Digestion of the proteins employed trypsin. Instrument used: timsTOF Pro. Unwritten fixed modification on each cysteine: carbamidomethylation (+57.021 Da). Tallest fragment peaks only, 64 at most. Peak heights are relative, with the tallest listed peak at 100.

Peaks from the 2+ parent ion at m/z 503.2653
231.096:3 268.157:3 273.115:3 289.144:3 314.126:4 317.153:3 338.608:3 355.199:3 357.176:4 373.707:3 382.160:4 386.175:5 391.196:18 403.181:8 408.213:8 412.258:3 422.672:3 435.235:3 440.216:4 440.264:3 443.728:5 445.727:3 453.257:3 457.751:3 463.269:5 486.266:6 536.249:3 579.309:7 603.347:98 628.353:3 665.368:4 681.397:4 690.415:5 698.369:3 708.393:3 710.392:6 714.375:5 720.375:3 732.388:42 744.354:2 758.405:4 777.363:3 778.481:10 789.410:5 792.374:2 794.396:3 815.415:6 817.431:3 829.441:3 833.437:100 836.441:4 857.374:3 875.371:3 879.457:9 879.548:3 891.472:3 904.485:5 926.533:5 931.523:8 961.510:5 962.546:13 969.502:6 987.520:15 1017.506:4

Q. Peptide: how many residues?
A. A total of 9 residues.

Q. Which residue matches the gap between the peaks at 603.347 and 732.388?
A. Observed 129.041, residue mass 129.043, matched to glutamate (E).

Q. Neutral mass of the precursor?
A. Applying (m/z − 1.00728) × 2 yields 1004.516 Da.

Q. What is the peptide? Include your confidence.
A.
- TATEVITDR (0.99)

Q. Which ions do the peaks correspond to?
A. 391.196: y3 | 603.347: y5 | 732.388: y6 | 833.437: y7 | 904.485: y8 | 403.181: b4 | 273.115: y2-NH3 | 486.266: y4-H2O | 714.375: y6-H2O | 815.415: y7-H2O | 408.213: y7-H2O++ | 443.728: y8-H2O++ | 698.369: b7-H2O | 231.096: internal-TE

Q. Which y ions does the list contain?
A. y3, y5, y6, y7 and y8.

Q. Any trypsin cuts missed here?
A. Missed cleavages: none.

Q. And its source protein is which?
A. AraC-type DNA-binding protein (SAMN05444388_101177, A0A1M5FZW4), residues 228 to 236; number of other genes with the same peptide: 1.

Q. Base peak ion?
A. m/z 833.437 is assigned as y7, that is, the last 7 residues (TEVITDR), charge 1+.